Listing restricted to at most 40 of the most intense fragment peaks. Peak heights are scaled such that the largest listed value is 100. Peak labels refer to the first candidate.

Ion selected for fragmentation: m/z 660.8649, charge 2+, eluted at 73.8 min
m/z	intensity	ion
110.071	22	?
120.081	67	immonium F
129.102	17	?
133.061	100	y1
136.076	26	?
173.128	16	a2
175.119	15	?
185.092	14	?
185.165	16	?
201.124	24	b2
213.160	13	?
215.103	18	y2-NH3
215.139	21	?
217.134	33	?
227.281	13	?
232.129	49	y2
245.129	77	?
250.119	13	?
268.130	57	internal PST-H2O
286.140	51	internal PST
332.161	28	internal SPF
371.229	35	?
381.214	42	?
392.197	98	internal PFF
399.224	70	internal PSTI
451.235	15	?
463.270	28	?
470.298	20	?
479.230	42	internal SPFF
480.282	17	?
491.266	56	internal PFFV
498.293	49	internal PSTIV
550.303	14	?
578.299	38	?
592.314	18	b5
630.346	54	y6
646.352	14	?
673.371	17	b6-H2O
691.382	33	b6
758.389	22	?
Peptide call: ISPFFVPSTIVN, fairly high, 90%
Mods: none | Molecular formula: C64H97N13O17 | Calculated monoisotopic mass: 1319.7125 Da | Precursor error: +2.0 ppm | Share of listed intensity explained: 62% | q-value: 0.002 | Measured neutral mass: 1319.715 Da | Residues whose order the peaks leave open: I1-S2, P3-F5, P7-I10

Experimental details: Protein digestion was performed with trypsin. Peptide fragmentation: HCD.